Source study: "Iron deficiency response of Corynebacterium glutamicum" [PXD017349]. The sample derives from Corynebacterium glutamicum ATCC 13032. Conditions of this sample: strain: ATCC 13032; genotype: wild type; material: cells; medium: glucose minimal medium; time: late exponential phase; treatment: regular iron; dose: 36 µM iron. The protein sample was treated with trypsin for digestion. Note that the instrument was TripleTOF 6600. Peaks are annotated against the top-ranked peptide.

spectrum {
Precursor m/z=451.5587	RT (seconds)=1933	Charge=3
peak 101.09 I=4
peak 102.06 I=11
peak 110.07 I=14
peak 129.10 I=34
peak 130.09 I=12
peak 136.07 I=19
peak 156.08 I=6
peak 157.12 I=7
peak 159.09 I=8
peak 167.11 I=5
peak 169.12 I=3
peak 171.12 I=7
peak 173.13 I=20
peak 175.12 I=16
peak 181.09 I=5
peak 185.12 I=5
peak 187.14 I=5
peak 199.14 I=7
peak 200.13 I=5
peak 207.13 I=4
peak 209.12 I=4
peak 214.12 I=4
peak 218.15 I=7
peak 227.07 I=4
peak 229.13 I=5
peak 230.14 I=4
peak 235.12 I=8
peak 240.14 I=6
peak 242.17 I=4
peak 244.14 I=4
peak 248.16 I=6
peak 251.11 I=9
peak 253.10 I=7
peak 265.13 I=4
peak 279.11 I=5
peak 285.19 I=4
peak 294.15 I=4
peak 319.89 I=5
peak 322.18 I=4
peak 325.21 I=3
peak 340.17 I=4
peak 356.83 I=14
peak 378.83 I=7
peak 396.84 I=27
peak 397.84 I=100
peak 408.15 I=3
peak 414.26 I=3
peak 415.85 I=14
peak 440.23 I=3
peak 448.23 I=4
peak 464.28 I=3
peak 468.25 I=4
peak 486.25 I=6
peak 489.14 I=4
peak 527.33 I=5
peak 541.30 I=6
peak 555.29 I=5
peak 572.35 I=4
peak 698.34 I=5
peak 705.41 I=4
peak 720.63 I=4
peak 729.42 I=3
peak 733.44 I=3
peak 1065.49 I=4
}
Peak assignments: 218.15 y2 +AK | 486.25 b4 | 129.10 y1-H2O | 130.09 y1-NH3 | 468.25 b4-H2O | 235.12 b4-NH3(2+) | 102.06 imm. E | 136.07 imm. Y
Match: KLDEIEDYEAK (low, 60%)
Precursor neutral mass: 1351.654 Da